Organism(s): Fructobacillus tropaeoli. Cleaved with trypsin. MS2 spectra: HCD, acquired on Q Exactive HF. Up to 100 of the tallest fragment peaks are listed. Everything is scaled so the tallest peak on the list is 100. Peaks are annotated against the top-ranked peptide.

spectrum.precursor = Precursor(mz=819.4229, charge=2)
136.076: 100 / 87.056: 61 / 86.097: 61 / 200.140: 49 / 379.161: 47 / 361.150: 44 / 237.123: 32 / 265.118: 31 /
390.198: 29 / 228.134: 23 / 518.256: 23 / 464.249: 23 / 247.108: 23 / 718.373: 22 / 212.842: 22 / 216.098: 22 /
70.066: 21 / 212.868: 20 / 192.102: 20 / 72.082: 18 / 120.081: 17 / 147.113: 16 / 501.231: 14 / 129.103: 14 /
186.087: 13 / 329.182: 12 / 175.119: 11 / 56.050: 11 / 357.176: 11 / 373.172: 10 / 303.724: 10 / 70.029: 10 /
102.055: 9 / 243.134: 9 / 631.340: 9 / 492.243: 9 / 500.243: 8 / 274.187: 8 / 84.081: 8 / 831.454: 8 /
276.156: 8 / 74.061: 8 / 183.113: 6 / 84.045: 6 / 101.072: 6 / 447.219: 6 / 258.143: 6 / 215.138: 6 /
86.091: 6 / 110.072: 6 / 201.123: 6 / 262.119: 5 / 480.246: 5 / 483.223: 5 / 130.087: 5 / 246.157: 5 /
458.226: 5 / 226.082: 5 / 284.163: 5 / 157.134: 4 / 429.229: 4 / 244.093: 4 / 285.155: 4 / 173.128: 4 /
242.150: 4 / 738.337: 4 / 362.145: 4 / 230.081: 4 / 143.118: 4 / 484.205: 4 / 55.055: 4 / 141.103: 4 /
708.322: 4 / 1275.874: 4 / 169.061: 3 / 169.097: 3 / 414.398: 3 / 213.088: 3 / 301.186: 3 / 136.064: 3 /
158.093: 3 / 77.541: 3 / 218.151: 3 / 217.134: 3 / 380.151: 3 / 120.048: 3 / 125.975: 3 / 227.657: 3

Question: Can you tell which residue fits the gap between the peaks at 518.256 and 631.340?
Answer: The spacing of 113.084 matches leucine or isoleucine (L/I), whose residue mass is 113.084.

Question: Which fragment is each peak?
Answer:
m/z 147.113: y1 +K
m/z 276.156: y2 +E
m/z 390.198: y3 +N
m/z 518.256: y4 +Q
m/z 631.340: y5 +I
m/z 718.373: y6 +S
m/z 831.454: y7 +L
m/z 265.118: b2 +YT
m/z 379.161: b3 +N
m/z 492.243: b4 +I
m/z 708.322: b6 +ES
m/z 129.103: y1-18
m/z 130.087: y1-17
m/z 258.143: y2-18
m/z 373.172: y3-17
m/z 500.243: y4-18
m/z 501.231: y4-17
m/z 247.108: b2-18
m/z 361.150: b3-18
m/z 237.123: a2
m/z 464.249: a4
m/z 173.128: int. LS-28
m/z 183.113: int. LS-18
m/z 200.140: int. NI-28
m/z 201.123: int. LS
m/z 215.138: int. IE-28
m/z 216.098: int. TN
m/z 226.082: int. NE-18
m/z 228.134: int. NI
m/z 242.150: int. IQ
m/z 243.134: int. IE
m/z 244.093: int. NE
m/z 329.182: int. TNI
m/z 357.176: int. NIE
m/z 458.226: int. TNIE
m/z 72.082: Imm-V
m/z 74.061: Imm-T
m/z 84.045: Imm-E-18
m/z 84.081: Imm-K-17
m/z 86.097: Imm-L/I
m/z 87.056: Imm-N
m/z 101.072: Imm-Q
m/z 102.055: Imm-E
m/z 136.076: Imm-Y

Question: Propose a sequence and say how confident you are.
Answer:
#1 YTNIESVLSIQNEK	99%

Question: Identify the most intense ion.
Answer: m/z 136.076, ion Imm-Y, the immonium ion of tyrosine.